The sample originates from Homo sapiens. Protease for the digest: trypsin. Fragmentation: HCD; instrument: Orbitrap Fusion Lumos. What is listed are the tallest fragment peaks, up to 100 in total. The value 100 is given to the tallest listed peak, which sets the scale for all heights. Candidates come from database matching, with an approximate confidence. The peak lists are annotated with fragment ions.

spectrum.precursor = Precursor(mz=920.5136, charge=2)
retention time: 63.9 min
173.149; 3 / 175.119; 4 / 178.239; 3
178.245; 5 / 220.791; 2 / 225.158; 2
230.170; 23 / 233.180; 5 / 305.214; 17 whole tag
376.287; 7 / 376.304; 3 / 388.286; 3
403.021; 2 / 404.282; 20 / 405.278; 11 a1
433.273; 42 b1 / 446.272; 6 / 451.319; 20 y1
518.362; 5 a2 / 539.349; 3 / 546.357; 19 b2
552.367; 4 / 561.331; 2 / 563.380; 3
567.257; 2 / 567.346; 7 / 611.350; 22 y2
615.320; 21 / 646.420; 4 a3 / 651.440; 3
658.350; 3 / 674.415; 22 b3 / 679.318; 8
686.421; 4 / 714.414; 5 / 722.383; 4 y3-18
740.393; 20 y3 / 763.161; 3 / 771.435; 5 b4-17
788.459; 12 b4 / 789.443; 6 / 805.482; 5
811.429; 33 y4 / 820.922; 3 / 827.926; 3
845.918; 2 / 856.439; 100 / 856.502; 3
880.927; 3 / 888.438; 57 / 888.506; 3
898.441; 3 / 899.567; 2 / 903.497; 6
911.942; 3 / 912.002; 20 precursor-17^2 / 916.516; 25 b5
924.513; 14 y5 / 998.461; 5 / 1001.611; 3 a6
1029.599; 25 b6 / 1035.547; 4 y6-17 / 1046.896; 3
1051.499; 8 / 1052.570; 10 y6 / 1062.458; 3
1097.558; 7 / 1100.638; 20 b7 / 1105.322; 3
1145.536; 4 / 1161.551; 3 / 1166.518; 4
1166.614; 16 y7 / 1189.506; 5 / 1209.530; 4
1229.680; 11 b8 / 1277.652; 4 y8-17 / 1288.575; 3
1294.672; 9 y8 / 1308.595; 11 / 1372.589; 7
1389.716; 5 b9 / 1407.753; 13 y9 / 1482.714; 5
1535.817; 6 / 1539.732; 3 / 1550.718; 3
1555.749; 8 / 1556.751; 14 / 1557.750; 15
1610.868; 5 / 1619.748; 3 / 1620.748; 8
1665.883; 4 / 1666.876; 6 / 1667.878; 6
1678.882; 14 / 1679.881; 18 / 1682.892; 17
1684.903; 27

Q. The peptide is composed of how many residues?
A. Number of residues: 10.

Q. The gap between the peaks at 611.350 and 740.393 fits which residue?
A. The observed gap, 129.043, agrees with the residue mass of glutamate (E), 129.043.

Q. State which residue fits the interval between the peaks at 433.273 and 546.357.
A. Subtraction gives 113.084, which matches the residue mass of leucine or isoleucine (L/I) (113.084).

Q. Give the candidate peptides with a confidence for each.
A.
- [+304.2071]-QLQNQLAEC[+57.0215]K[+304.2071], 0.99

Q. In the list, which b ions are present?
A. b1, b2, b3, b4, b5, b6, b7, b8 and b9.